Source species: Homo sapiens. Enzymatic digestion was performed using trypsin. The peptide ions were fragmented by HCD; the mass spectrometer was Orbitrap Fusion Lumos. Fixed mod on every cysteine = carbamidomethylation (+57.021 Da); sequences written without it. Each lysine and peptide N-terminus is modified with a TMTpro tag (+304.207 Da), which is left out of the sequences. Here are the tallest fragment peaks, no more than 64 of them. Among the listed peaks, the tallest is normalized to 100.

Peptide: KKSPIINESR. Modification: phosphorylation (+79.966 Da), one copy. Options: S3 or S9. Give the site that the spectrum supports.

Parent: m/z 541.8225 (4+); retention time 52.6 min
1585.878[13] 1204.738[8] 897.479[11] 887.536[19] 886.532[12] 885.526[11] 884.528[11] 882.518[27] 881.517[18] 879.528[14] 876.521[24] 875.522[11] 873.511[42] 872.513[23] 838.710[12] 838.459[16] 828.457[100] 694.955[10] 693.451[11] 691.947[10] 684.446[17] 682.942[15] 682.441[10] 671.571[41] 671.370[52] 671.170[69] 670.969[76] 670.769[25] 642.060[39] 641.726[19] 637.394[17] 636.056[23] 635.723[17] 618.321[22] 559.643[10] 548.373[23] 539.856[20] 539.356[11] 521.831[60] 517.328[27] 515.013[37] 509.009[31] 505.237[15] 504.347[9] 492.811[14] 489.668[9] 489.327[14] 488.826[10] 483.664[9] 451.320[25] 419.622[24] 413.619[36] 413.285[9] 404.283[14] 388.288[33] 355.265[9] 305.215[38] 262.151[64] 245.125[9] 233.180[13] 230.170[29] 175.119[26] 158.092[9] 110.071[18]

S3 is the modified position, so the peptide reads KKS[Phospho]PIINESR. y(2) at 262.151, y(5) at 618.321 and y(7) at 828.457 will fit S3 but will not fit S9.

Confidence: high
Peak identities: 828.46 (y(7)) | 262.15 (y(2)) | 305.22 (whole tag) | 517.33 (p-H3PO4^4) | 175.12 (y(1)) | 618.32 (y(5)) | 505.24 (y(4)) | 897.48 (y(8)-H3PO4) | 245.13 (y(2)-NH3) | 158.09 (y(1)-NH3)